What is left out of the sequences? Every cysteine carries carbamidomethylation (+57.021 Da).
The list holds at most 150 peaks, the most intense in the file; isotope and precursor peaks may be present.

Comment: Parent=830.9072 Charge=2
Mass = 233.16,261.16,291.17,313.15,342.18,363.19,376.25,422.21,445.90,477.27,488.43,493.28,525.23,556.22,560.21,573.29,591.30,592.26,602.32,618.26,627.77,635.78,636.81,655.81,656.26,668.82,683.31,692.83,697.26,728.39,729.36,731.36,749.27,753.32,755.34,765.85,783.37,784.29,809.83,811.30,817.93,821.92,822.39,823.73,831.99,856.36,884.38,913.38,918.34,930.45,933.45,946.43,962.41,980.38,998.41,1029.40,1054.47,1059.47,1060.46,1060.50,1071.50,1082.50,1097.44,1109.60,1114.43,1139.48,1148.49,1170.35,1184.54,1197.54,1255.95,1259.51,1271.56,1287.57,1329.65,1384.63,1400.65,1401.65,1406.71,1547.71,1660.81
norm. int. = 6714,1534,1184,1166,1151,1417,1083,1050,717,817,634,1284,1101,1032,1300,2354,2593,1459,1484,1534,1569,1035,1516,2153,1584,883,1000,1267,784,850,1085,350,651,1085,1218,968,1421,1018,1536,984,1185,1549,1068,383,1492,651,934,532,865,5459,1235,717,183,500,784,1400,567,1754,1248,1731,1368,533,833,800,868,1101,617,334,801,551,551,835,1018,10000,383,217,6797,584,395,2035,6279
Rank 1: IFINNEW(+15.99)HNSVSGK
Estimated probability: 75%
Lower-ranked matches: something else, 25%
Interpreted peaks:
291.17 → y3+
477.27 → y5+
591.30 → y6+
930.45 → y8+
1059.47 → y9+
1287.57 → y11+
1400.65 → y12+
1547.71 → y13+
261.16 → b2+
602.32 → b5+
731.36 → b6+
933.45 → b7+
1184.54 → b9+
1271.56 → b10+
573.29 → y6-H2O+
635.78 → y11-NH3++
765.85 → y13-NH3++
627.77 → b10-NH3++
233.16 → a2+
822.39 → prec-NH3++
1660.81 → prec+
342.18 → internal INN
1401.65 → y12+ isotope

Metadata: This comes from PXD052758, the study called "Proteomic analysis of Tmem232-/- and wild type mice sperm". The sample derives from Mus musculus. The enzyme used for digestion was trypsin. Spectra were acquired on timsTOF Pro. Charge deconvolution was applied to those fragments whose charge was readable.